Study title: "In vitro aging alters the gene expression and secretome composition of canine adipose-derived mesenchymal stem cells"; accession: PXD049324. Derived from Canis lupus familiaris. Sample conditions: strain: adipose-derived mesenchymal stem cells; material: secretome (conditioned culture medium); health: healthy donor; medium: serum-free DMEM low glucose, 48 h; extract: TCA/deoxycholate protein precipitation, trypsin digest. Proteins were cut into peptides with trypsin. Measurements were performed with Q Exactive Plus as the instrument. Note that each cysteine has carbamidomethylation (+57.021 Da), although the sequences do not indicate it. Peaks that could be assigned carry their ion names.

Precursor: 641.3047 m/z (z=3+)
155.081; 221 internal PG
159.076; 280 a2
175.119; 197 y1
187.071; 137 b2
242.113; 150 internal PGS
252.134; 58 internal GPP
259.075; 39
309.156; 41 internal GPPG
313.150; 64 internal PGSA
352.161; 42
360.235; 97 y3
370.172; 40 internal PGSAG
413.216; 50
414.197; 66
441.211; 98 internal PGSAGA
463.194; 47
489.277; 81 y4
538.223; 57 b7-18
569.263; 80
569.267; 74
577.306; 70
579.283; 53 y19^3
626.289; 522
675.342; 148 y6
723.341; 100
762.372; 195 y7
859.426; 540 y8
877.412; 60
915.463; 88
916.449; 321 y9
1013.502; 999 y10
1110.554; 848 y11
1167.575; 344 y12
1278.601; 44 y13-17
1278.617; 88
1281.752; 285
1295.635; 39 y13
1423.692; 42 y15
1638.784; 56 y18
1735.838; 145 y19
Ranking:
- GEPGSAGAQGPPGPSGEEGKR 99%
Modifications: none | Molecular formula: C78H124N26O31 | Calculated monoisotopic mass: 1920.8926 Da | Mass error: -0.2 ppm | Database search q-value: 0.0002 | Source protein: Collagen alpha-2(I) chain (COL1A2, O46392) | Residues: 361-381 | Protein's organism: Canis lupus | Order not fixed by the main ion series: G1-E2, G4-A6, G7-A8, G16-E17, G19-K20